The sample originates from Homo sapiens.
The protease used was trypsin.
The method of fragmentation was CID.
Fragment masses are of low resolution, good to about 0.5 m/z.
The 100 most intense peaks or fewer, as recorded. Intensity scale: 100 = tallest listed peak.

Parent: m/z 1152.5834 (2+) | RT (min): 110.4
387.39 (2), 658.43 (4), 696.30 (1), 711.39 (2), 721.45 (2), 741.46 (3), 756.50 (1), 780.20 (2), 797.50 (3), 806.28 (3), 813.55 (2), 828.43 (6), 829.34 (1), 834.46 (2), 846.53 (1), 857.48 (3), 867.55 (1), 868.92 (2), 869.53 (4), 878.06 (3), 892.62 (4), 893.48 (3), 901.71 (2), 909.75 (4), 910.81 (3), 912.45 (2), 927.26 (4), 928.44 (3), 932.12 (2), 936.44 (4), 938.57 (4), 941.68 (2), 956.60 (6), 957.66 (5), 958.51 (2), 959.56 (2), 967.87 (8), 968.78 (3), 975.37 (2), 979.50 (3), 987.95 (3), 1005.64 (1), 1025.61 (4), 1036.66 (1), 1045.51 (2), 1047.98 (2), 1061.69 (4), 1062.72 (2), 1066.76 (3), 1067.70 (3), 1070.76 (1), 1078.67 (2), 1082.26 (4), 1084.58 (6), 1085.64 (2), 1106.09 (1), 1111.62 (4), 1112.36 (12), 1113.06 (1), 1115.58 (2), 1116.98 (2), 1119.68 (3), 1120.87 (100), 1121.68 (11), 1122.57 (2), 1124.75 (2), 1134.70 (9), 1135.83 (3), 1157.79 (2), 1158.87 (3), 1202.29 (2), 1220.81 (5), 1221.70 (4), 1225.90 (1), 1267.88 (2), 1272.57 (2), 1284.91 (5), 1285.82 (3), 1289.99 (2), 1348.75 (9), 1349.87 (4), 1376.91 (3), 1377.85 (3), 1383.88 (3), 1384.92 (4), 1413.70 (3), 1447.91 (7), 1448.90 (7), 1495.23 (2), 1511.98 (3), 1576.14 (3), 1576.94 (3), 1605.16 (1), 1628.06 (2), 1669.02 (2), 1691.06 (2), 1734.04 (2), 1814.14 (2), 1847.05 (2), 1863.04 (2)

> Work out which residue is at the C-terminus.
Arginine, symbol R.

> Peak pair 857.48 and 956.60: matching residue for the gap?
The difference is 99.12, which corresponds to valine (V), residue mass 99.07.

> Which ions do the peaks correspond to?
y6	658.43
y8 +SM[Oxidation]	892.62
y11 +SQL	1220.81
y12 +Q	1348.75
y13 +V	1447.91
y14 +K	1576.14
y15 +D	1691.06
b8	857.48
b9 +V	956.60
b10 +Q	1084.58
b9-18	938.57
b10-18	1066.76
b10-17	1067.70
a13	1384.92
b9 M+1	957.66
b10 M+1	1085.64
y11 M+1	1221.70
y12 M+1	1349.87
y13 M+1	1448.90

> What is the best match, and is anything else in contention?
AALDDQDKVQSQLSM[Oxidation]AEAVLR (confidence 99%)

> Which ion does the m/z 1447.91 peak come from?
Peak m/z 1447.91 -> y13: the last 13 residues (VQSQLSMAEAVLR), charge 1+.